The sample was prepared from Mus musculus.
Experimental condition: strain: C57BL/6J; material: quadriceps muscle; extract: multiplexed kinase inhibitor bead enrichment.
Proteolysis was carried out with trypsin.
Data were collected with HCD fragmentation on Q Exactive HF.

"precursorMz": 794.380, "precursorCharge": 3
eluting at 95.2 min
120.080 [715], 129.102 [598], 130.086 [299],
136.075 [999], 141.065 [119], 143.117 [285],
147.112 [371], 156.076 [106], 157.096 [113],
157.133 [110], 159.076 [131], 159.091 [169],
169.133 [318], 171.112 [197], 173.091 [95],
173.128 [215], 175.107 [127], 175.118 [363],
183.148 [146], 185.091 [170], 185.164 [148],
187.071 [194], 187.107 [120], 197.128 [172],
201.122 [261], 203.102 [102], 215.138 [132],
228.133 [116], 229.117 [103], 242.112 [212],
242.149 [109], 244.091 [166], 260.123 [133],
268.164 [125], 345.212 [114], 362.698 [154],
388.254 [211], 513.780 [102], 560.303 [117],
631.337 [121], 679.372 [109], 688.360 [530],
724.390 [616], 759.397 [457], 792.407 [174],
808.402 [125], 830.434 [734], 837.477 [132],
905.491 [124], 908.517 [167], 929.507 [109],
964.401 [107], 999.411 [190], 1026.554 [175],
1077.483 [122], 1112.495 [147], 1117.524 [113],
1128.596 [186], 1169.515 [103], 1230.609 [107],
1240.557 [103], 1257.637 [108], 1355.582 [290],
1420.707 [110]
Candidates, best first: {"ADSSDWTHVLQDPVAAGAGDAGLK": 0.99}
PTMs: none; Chemical formula: C102H157N29O37; Monoisotopic mass: 2380.1295 Da; Matched intensity: 40%; Backbone bonds with an ion: 13 of 23; Protein: Junctional sarcoplasmic reticulum protein 1 (Jsrp1, Q3MI48); Precursor neutral mass: 2380.118 Da; Residues the ladder does not order: A1-D2, S3-V9, G19-D20, A21-L23
Interpreted peaks: y10 at 830.434; y1-H2O at 129.102; y8 at 688.360; y9 at 759.397; y1 at 147.112; y1-NH3 at 130.086; b12 at 1355.582; y4 at 388.254; b2 at 187.071; b9 at 999.411; y12 at 1026.554; imm W at 159.091; internal AGD at 244.091; b10 at 1112.495; a2 at 159.076; internal PVA at 268.164; y7 at 631.337; y6 at 560.303; y11 at 929.507; internal VAA at 242.149; b11 at 1240.557; y12^2 at 513.780